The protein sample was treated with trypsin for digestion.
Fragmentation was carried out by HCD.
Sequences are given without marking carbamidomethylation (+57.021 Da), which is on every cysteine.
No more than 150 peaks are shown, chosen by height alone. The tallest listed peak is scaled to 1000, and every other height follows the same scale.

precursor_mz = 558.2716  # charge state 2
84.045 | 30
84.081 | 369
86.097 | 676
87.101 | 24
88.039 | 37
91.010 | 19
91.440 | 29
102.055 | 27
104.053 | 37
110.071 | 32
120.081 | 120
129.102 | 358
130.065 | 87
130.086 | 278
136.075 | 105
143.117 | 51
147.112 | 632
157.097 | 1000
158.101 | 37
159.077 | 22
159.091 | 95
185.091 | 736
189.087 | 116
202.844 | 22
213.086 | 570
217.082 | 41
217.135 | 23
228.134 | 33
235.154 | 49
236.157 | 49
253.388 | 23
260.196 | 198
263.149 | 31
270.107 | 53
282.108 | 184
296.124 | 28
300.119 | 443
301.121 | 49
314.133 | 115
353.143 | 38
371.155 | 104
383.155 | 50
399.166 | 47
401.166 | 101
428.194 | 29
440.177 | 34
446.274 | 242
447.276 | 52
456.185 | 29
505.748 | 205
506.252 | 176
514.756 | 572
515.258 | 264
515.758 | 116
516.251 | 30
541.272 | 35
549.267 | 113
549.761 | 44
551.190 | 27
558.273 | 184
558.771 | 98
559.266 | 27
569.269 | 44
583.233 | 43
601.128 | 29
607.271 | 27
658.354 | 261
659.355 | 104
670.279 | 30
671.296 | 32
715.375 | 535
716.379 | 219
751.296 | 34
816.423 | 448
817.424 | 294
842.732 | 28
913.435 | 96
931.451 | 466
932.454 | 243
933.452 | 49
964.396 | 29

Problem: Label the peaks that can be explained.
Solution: 147.112: y_1 +K | 260.196: y_2 +L | 446.274: y_3 +W | 658.354: y_5 +PD | 715.375: y_6 +G | 816.423: y_7 +T | 931.451: y_8 +D | 514.756: y_9 2+ +P | 185.091: b_2 +SP | 300.119: b_3 +D | 401.166: b_4 +T | 129.102: y_1-H2O | 130.086: y_1-NH3 | 913.435: y_8-H2O | 505.748: y_9-H2O 2+ | 282.108: b_3-H2O | 383.155: b_4-H2O | 440.177: b_5-H2O | 157.097: a_2 | 549.267: prec-H2O 2+ | 549.761: prec-NH3 2+ | 558.273: prec 2+ | 159.077: int(TG) | 189.087: int(DT-CO) | 213.086: int(PD) | 217.082: int(DT) | 270.107: int(GPD) | 296.124: int(PDT-H2O) | 314.133: int(PDT) | 371.155: int(PDTG) | 399.166: int(PDW) | 456.185: int(GPDW) | 583.233: int(PDTGPD) | 84.081: imm(K-NH3) | 86.097: imm(L/I) | 88.039: imm(D) | 159.091: imm(W) | 87.101: imm(L/I) isotope | 158.101: a_2 isotope | 301.121: b_3 isotope | 447.276: y_3 isotope | 506.252: y_9-H2O 2+ isotope | 515.258: y_9 2+ isotope | 515.758: y_9 2+ 2nd isotope | 558.771: prec 2+ isotope | 659.355: y_5 isotope | 716.379: y_6 isotope | 817.424: y_7 isotope | 932.454: y_8 isotope | 933.452: y_8 2nd isotope

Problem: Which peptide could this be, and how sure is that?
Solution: {"SPDTGPDWLK": "99%"}

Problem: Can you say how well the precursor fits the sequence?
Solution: Compared with the calculated m/z (558.2720), the error amounts to -0.8 ppm.

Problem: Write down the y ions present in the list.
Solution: y1, y2, y3, y5, y6, y7, y8 and y9.

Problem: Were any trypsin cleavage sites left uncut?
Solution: No missed cleavages.